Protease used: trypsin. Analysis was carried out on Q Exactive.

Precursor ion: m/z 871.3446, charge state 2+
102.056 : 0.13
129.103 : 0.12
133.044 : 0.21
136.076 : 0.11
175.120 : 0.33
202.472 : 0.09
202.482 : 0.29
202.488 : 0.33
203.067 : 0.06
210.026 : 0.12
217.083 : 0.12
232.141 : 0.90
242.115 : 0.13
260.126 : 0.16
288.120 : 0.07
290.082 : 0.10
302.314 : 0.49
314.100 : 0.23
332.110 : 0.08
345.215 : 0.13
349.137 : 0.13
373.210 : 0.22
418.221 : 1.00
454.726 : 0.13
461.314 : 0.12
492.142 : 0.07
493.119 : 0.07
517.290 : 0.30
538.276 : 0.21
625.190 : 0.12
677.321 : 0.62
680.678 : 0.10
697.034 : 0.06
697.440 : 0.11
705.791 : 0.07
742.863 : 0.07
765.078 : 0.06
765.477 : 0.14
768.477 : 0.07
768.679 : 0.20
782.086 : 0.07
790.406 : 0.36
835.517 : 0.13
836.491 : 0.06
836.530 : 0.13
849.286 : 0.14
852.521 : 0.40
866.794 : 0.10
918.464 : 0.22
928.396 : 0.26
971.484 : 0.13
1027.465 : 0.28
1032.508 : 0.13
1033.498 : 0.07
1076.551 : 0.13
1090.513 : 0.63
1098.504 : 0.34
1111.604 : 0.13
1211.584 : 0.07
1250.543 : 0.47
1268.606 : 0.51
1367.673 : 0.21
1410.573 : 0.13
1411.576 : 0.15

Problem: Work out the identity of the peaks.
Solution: 175.120 = y1, 232.141 = y2, 418.221 = y3, 517.290 = y4, 677.321 = y5, 790.406 = y6, 918.464 = y7, 1033.498 = y8, 1090.513 = y9, 1250.543 = y10, 1410.573 = y11, 705.791 = y11^2, 203.067 = b2, 332.110 = b3, 492.142 = b4, 314.100 = b3-18, 217.083 = internal SE, 290.082 = internal EC[+57.0215], 493.119 = internal C[+57.0215]C[+57.0215]GD, 102.056 = imm. E, 133.044 = imm. C(cam), 1411.576 = y11 13C

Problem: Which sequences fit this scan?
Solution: DSEC[+57.0215]C[+57.0215]GDQLC[+57.0215]VWGR (near certain, 99%)

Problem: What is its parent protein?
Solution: Dickkopf-related protein 3 (DKK3, F6PSM0), residues 290 to 303.

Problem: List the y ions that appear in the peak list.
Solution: y1, y2, y3, y4, y5, y6, y7, y8, y9, y10 and y11.

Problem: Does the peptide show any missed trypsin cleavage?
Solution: No missed cleavages.